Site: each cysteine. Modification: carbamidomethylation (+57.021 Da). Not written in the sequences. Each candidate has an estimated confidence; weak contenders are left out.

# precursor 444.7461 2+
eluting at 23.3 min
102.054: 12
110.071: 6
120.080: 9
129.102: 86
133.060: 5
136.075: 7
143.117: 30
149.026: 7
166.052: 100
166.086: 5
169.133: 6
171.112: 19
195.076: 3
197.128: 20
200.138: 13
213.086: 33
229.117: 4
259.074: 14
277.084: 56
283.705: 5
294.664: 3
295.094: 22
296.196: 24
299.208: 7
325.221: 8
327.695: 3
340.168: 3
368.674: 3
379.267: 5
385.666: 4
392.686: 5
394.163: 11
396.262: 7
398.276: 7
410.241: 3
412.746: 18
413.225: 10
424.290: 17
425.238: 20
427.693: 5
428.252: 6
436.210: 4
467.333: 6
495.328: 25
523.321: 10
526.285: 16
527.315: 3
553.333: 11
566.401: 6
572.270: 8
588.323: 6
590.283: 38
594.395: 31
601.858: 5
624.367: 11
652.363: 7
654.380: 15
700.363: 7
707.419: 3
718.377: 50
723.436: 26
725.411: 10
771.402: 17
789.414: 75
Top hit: VAKPVVEM(ox)
Confidence in the match: 0.99
Share of listed intensity explained: 71%
Protein: Isocitrate dehydrogenase [NADP], mitochondrial (IDH2, P48735)
Protein positions: 46-53
Taxon: Homo sapiens
Neutral mass: 887.478 Da
Residues whose order the peaks leave open: none
Fragment annotation: 102.054 is immonium E; 143.117 is a2; 166.052 is y1; 169.133 is int. PV-CO; 171.112 is b2; 197.128 is int. PV; 200.138 is int. AK; 229.117 is int. VE; 277.084 is y2-H2O; 295.094 is y2; 296.196 is int. PVV; 299.208 is b3; 325.221 is int. KPV; 394.163 is y3; 396.262 is b4; 412.746 is parent-CH4SO(2+); 424.290 is int. KPVV; 425.238 is int. PVVE; 467.333 is a5; 495.328 is b5; 526.285 is y5-CH4SO; 566.401 is a6; 572.270 is y5-H2O; 590.283 is y5; 594.395 is b6; 654.380 is y6-CH4SO; 700.363 is y6-H2O; 718.377 is y6; 723.436 is b7; 725.411 is y7-CH4SO; 771.402 is y7-H2O; 789.414 is y7

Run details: The specimen is from Homo sapiens. Which fragmentation method? HCD.